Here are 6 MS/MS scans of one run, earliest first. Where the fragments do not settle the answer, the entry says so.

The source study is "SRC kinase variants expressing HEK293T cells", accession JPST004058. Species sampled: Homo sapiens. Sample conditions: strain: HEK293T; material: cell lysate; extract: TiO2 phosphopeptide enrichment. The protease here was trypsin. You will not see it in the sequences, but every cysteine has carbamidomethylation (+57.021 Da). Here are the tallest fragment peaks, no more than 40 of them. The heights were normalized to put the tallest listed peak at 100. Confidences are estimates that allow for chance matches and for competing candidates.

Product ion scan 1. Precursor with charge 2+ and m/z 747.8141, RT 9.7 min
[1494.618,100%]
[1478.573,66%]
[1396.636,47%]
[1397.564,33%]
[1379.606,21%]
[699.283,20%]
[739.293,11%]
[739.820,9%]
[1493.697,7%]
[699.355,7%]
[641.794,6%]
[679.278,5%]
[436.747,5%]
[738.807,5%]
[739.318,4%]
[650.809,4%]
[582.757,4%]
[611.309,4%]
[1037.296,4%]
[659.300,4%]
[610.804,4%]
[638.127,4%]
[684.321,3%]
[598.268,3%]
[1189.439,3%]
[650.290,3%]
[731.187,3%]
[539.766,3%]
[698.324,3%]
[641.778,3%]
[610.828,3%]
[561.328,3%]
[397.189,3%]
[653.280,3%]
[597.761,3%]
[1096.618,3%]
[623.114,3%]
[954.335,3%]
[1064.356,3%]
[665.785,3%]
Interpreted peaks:
  699.28 b5
  738.81 parent-H2O^2
  739.29 parent-NH3^2
  1379.61 y9
  1494.62 parent
Hits:
* DIY[+79.9663]RASY[+79.9663]YRK | 15%
* DIY[+79.9663]RASYY[+79.9663]RK | 10%
* DIY[+79.9663]RAS[+79.9663]YYRK | 5%
Localization is not certain.

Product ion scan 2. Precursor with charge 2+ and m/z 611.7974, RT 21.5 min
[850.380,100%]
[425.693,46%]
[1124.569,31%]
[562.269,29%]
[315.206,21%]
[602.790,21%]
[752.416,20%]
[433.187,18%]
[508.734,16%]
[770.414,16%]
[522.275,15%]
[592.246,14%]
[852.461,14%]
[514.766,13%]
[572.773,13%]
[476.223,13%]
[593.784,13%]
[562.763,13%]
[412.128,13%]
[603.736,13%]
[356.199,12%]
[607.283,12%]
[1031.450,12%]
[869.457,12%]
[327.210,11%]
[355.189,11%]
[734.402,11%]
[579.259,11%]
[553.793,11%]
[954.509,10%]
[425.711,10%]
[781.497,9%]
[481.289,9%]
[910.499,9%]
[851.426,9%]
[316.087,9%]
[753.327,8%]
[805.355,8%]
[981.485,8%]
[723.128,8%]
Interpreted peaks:
  425.69 y8^2
  476.22 y9^2
  562.27 y11^2
  602.79 parent-H2O^2
  752.42 y8-H3PO4
  753.33 y7
  850.38 y8
  954.51 y10-H3PO4
Hits:
* VATTPGS[+79.9663]PSLGR | 55%
* VATTPGSPS[+79.9663]LGR | 30%
Localization is not certain.

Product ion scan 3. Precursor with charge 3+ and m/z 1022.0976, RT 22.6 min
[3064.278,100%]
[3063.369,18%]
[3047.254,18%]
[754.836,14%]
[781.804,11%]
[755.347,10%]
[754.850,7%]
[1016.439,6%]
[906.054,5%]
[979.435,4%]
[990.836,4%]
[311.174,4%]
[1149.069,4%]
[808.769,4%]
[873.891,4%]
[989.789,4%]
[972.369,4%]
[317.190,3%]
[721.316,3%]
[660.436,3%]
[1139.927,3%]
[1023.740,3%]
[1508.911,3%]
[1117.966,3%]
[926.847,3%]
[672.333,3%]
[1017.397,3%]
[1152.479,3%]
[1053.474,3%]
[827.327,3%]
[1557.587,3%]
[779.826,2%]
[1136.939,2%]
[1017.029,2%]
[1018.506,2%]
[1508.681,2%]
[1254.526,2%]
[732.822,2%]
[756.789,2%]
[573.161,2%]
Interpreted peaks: no assignments
Hits: no peptide assigned

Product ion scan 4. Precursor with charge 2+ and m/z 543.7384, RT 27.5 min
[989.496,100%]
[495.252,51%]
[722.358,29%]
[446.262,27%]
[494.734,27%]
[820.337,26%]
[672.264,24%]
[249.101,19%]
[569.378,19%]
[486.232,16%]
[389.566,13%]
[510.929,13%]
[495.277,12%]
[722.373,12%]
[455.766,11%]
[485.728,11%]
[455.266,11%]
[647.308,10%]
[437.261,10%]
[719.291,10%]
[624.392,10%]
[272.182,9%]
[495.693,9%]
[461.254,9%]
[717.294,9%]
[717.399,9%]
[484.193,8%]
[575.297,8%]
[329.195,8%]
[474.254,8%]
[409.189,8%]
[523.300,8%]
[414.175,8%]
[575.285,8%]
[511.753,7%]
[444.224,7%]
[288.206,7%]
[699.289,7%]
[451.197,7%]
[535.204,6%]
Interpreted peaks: no assignments
Hits: no reliable match

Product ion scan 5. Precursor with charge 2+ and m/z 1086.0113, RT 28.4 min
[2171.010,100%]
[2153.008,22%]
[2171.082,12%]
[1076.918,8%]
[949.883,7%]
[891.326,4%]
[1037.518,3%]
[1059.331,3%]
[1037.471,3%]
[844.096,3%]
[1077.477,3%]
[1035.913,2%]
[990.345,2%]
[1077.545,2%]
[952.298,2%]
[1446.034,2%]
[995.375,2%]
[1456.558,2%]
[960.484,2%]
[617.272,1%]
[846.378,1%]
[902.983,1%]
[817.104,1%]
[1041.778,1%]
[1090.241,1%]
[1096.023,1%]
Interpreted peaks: no assignments
Hits: no reliable match

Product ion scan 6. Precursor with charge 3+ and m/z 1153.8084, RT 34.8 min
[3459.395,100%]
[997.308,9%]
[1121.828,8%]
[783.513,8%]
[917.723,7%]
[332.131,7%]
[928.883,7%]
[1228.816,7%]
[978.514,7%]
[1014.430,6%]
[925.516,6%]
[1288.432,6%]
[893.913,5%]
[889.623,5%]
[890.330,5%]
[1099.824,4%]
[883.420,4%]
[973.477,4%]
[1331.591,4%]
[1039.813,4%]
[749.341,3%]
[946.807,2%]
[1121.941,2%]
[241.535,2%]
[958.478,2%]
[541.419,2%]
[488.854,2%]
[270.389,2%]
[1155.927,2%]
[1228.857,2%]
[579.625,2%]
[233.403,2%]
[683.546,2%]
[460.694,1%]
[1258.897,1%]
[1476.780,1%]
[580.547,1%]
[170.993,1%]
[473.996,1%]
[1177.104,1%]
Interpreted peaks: no assignments
Hits: no confident match